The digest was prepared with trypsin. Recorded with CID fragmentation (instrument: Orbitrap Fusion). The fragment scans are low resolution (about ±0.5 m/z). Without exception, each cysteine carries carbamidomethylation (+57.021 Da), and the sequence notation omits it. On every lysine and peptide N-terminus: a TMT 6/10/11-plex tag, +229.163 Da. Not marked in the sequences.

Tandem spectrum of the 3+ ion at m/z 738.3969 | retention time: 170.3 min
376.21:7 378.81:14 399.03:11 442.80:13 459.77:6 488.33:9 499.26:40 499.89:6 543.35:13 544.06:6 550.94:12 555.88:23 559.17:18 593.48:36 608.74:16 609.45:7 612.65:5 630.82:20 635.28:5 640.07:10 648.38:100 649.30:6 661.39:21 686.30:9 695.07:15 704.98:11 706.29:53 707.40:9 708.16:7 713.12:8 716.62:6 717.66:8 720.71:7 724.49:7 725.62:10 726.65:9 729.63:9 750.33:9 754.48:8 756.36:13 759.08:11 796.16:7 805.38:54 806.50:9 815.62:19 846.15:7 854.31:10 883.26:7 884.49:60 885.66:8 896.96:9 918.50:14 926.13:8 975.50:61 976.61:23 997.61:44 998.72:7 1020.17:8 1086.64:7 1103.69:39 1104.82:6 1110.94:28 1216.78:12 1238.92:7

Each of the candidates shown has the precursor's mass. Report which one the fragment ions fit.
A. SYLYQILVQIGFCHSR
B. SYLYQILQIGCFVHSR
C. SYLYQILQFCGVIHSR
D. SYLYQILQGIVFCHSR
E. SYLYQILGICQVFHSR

Answer: D, SYLYQILQGIVFCHSR. The number of matched b and y ions is 14 for A, 16 for B, 15 for C, 19 for D and 12 for E.

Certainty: high
Peak identities: 399.03 -> y3 +HSR, 559.17 -> y4 +C, 706.29 -> y5 +F, 805.38 -> y6 +V, 918.50 -> y7 +I, 459.77 -> y7(2+), 975.50 -> y8 +G, 488.33 -> y8(2+), 1103.69 -> y9 +Q, 1216.78 -> y10 +L, 608.74 -> y10(2+), 729.63 -> y12(2+) +QI, 593.48 -> b3 +SYL, 756.36 -> b4 +Y, 884.49 -> b5 +Q, 997.61 -> b6 +I, 1238.92 -> b8 +LQ, 648.38 -> b9(2+) +G, 704.98 -> b10(2+) +I, 754.48 -> b11(2+) +V, 1020.17 -> b15(2+), 1086.64 -> y9-17, 543.35 -> y9-18(2+), 707.40 -> y5 M+1, 806.50 -> y6 M+1, 885.66 -> b5 M+1, 998.72 -> b6 M+1, 1104.82 -> y9 M+1